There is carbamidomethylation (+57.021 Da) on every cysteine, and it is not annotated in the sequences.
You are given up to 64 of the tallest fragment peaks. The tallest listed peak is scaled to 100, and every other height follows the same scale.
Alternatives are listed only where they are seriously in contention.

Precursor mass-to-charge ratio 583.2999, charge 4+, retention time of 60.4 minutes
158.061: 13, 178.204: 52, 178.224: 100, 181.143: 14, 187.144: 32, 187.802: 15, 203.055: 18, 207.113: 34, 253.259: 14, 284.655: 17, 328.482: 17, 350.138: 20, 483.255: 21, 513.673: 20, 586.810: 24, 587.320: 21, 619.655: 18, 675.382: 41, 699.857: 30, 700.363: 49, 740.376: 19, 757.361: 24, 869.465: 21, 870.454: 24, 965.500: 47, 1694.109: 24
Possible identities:
- LTSTATK[+114.0429]DPEGFVGHPVNAFK - 90%
Formula: C104H160N28O33
Calculated monoisotopic mass: 2329.1703 Da
Error: +0.1 ppm
Bond coverage: 6 of 20
Protein: Prolyl 4-hydroxylase subunit alpha-1 (P4HA1, P13674)
Measured neutral mass: 2329.170 Da
Stretches of unproven order: L1-A5, T6-K7, P9-E10, G11-V13, G14-H15, P16-K21
Ions assigned: 675.382 [y(6)], 869.465 [y(8) +GH], 586.810 [y(11)^2 +GFV], 699.857 [y(13)^2 +PE], 757.361 [y(14)^2 +D], 619.655 [y(16)^3 +TK[+114.0429]], 187.144 [a(2)], 700.363 [y(13)^2 isotope]

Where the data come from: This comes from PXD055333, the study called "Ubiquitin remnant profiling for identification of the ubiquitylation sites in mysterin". Species: Homo sapiens. Conditions of this sample: strain: HEK293T; material: cells; genotype: mysterin RING finger and RZ finger mutant (H4014N/H4509A) overexpression; extract: K-ε-GG ubiquitin remnant peptide enrichment. Protease: trypsin. The fragmentation method was HCD, and the measurements were made on Orbitrap Fusion Lumos.